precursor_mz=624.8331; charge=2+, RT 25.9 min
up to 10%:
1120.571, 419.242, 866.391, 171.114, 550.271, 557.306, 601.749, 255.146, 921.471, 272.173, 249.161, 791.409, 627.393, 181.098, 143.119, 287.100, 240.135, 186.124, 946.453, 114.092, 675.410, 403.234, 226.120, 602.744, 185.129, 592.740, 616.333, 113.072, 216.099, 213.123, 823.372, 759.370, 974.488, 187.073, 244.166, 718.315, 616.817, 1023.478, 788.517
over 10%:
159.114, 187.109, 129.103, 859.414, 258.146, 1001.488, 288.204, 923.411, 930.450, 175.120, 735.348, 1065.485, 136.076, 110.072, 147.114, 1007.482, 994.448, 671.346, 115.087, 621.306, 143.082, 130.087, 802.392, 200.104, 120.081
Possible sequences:
1. KLSESAVDFPR (90%)
Modifications: none; Calculated mass: 1247.6510 Da; Share of listed intensity explained: 11%; Neutral mass: 1247.652 Da
Interpreted peaks: imm(F) at 120.081, y1 at 175.120, y2-NH3 at 255.146, y2 at 272.173, y3 at 419.242, b6 at 616.333, y7 at 791.409, y9 at 1007.482, y10 at 1120.571

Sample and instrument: Proteolysis was carried out with trypsin. Fragmentation type: HCD.